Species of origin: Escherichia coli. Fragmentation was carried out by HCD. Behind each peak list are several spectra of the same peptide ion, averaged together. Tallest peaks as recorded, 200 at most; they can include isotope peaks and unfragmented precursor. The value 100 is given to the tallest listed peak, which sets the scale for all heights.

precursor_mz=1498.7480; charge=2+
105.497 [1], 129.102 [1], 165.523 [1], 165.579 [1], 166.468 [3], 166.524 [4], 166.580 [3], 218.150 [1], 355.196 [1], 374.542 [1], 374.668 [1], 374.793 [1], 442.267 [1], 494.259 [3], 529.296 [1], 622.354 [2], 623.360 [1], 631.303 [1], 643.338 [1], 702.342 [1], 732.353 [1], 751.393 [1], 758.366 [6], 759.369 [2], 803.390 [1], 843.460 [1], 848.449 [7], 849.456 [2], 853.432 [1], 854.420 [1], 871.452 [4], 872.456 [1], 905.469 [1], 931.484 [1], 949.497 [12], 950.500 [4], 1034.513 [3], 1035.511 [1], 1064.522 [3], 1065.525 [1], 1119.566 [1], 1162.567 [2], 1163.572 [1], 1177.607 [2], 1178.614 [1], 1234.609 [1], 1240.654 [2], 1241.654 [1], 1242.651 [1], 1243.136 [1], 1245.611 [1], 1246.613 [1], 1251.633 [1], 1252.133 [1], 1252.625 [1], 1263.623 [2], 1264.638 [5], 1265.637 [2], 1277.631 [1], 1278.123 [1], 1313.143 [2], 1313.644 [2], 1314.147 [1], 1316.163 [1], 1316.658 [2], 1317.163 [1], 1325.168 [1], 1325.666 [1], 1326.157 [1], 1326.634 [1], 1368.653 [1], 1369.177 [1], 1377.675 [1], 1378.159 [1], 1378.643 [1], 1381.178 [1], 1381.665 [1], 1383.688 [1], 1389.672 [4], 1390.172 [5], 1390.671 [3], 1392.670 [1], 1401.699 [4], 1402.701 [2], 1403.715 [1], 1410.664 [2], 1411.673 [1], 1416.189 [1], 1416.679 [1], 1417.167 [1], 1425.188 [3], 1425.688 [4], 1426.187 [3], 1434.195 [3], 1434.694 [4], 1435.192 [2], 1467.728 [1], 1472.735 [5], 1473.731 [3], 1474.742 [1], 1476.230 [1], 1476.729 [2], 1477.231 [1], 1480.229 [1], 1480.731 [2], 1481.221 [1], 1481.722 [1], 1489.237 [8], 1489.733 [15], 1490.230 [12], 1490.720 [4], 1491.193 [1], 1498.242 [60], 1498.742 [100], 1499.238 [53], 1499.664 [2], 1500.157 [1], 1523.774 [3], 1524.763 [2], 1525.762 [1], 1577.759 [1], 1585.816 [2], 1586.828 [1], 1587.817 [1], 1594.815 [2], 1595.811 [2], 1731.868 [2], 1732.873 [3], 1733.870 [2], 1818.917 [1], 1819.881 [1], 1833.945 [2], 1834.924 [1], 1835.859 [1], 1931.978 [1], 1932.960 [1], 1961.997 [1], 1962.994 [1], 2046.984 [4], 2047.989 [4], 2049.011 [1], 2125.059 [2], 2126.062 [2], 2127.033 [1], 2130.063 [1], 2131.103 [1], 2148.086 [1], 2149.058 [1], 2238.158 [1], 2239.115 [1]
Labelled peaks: 129.10 [y1-H2O]; 218.15 [y2]; 355.20 [PEK internal]; 442.27 [b4]; 494.26 [y4]; 529.30 [b5]; 622.35 [y5]; 623.36 [y5 M+1]; 631.30 [PEKFE internal]; 643.34 [b6]; 702.34 [PEKFEA internal]; 751.39 [y6]; 758.37 [b7]; 759.37 [b7 M+1]; 843.46 [a8]; 848.45 [y7]; 849.46 [y7 M+1]; 853.43 [b8-H2O]; 854.42 [b8-NH3]; 871.45 [b8]; 872.46 [b8 M+1]; 931.48 [y8-H2O]; 949.50 [y8]; 950.50 [y8 M+1]; 1034.51 [b9]; 1035.51 [b9 M+1]; 1064.52 [y9]; 1065.53 [y9 M+1]; 1177.61 [y10]; 1178.61 [y10 M+1]; 1234.61 [y21²⁺]; 1378.16 [y24²⁺]; 1378.64 [y24²⁺ M+1]; 1381.18 [b24-H2O²⁺]; 1381.67 [b24-H2O²⁺ M+1]; 1383.69 [y12-H2O]; 1401.70 [y12]; 1402.70 [y12 M+1]; 1403.72 [y12 M+2]; 1416.68 [b25-H2O²⁺]; 1417.17 [b25-H2O²⁺ M+1]; 1472.74 [y13]; 1473.73 [y13 M+1]; 1474.74 [y13 M+2]; 1498.74 [precursor²⁺]; 1499.24 [precursor²⁺ M+1]; 1585.82 [y14]; 1586.83 [y14 M+1]; 1587.82 [y14 M+2]; 1819.88 [b16]; 1833.95 [y16]; 1834.92 [y16 M+1]; 2149.06 [b19]; 2239.12 [y19]
Likeliest peptide: KLEASNDIYQ[Deamidated]TFIAHSIDTPEKFEAK [0.95]; or KLEASN[Deamidated]DIYQTFIAHSIDTPEKFEAK [0.05]
Modified residues: deamidation on Q10 | Elemental formula: C135H206N32O45 | Theoretical neutral mass: 2995.4815 Da | Intensity explained: 51% | Cleavages seen: 19 of 25 | Source protein: Cytochrome c-type protein TorC (torC, P33226) | Species: Escherichia coli | Order not shown by the fragments: K1-L2, E3-A4, T11-F12, H15-S16, F23-E24, A25-K26